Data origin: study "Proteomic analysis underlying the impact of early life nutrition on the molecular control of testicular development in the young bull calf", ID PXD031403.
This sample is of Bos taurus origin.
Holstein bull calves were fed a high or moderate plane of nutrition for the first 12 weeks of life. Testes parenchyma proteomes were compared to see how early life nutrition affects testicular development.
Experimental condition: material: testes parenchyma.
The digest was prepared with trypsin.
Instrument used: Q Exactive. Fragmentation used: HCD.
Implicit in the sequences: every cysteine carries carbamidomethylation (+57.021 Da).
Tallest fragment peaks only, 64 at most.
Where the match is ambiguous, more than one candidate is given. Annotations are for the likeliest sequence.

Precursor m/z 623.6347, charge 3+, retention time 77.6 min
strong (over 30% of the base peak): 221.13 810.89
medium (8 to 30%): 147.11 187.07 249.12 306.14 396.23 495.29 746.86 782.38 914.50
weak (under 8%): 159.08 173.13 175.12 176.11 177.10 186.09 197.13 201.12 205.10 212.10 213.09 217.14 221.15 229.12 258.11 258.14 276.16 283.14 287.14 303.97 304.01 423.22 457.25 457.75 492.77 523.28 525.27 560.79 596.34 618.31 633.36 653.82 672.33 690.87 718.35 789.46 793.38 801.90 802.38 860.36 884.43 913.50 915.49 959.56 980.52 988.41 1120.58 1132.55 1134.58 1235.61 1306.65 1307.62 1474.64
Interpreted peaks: no ion series assigned
Candidates, best first: unknown
Observed mass: 1867.882 Da